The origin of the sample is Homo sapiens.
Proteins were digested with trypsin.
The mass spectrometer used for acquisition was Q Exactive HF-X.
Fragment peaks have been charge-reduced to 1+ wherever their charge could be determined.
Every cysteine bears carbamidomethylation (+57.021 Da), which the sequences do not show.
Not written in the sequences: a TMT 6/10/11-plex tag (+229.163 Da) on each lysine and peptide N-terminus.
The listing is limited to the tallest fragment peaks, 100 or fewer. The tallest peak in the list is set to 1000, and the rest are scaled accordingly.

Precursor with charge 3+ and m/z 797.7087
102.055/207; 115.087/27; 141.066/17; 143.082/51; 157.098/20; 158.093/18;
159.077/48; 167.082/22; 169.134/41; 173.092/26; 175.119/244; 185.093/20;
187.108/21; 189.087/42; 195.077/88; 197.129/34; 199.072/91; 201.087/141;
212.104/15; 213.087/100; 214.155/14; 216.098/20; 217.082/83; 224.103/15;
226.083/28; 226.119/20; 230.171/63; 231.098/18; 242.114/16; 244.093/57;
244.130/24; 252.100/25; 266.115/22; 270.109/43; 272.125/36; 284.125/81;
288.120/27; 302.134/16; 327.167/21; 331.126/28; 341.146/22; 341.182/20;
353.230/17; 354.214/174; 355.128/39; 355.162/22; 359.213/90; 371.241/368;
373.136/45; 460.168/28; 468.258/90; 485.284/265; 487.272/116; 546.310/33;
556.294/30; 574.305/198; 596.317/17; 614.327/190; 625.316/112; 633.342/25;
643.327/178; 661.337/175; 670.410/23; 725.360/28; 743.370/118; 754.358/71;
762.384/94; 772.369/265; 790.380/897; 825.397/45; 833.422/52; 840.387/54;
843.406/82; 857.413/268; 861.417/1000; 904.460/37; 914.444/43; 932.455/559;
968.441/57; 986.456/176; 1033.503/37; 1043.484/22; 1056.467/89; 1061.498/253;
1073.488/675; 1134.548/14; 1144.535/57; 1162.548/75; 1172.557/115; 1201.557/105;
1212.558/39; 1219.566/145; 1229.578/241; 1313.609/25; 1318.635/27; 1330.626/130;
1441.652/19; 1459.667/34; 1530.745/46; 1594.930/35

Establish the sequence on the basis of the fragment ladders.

Taking the precursor at m/z 797.7087 with its charge of 3+, we get a neutral mass of 2390.104 Da.

Series: y; read from: C-terminus; start: water plus a proton (19.018):
y1 175.119: +156.101 = R
y3 371.241: +196.122 = a gap (could be P + V, in either order)
y4 485.284: +114.043 = N
y5 614.327: +129.043 = E
y6 743.370: +129.043 = E
y7 857.413: +114.043 = N
y8 986.456: +129.043 = E
y9 1073.488: +87.032 = S
y10 1172.557: +99.069 = V
y11 1229.578: +57.021 = G
y12 1330.626: +101.048 = T
y13 1459.667: +129.041 = E
Subtract the last y ion from the whole peptide (MH+): 931.44 = residues left unassigned

We read the b series from the N-terminus, starting from a proton (1.007):
b1 359.213: +358.206 = E with the terminal +229.16
b2 487.272: +128.059 = Q
b3 574.305: +87.033 = S
b4 661.337: +87.032 = S
b5 790.380: +129.043 = E
b6 861.417: +71.037 = A
b7 932.455: +71.038 = A
b8 1061.498: +129.043 = E
b9 1162.548: +101.050 = T
b10 1219.566: +57.018 = G
b11 1318.635: +99.069 = V

The steps fix EQSSEAAETGVSENEEN[196.122 Da]R, where a mass stands for residues that they leave open.

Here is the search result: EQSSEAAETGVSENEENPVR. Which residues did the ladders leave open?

The gap of 196.122 is PV, calculated 196.121.
Calculated mass 2390.104 Da; observed 2390.104 Da.

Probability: 99%
Marked peaks: imm E at 102.06 | internal AA-CO at 115.09 | internal TG-H2O at 141.07 | internal AA at 143.08 | internal GV at 157.10 | y1-NH3 at 158.09 | internal TG at 159.08 | internal PV-CO at 169.13 | internal EA-CO at 173.09 | y1 at 175.12 | internal VS at 187.11 | internal SE-CO at 189.09 | internal PV at 197.13 | internal SE-H2O at 199.07 | internal EA at 201.09 | internal NP at 212.10 | internal ET-H2O at 213.09 | internal QS at 216.10 | internal SE at 217.08 | internal EN-H2O at 226.08 | internal GVS-H2O at 226.12 | tag ion at 230.17 | internal ET at 231.10 | internal EN at 244.09 | internal GVS at 244.13 | internal SEA-H2O at 270.11 | internal EAA at 272.13 | internal AET-H2O at 284.13 | internal SEA at 288.12 | internal AET at 302.13 | internal SEN at 331.13 | internal ENP at 341.15 | y3-H2O at 353.23 | y3-NH3 at 354.21 | internal ENE-H2O at 355.13 | b1 at 359.21 | y3 at 371.24 | internal ENE at 373.14 | internal SENE at 460.17 | y4-NH3 at 468.26 | y4 at 485.28 | b2 at 487.27 | a3 at 546.31 | b3-H2O at 556.29 | b3 at 574.31 | y5-H2O at 596.32 | y5 at 614.33 | a4 at 633.34 | b4-H2O at 643.33 | b4 at 661.34 | y6-H2O at 725.36 | y6 at 743.37 | a5 at 762.38 | b5-H2O at 772.37 | b5 at 790.38 | a6 at 833.42 | y7-NH3 at 840.39 | b6-H2O at 843.41 | y7 at 857.41 | b6 at 861.42 | a7 at 904.46 | b7-H2O at 914.44 | b7 at 932.46 | y8-H2O at 968.44 | y8 at 986.46 | a8 at 1033.50 | b8-H2O at 1043.48 | y9-NH3 at 1056.47 | b8 at 1061.50 | y9 at 1073.49 | a9 at 1134.55 | b9-H2O at 1144.54 | b9 at 1162.55 | y10 at 1172.56 | b10-H2O at 1201.56 | y11-NH3 at 1212.56 | b10 at 1219.57 | y11 at 1229.58 | y12-NH3 at 1313.61 | b11 at 1318.64 | y12 at 1330.63 | y13-H2O at 1441.65 | y13 at 1459.67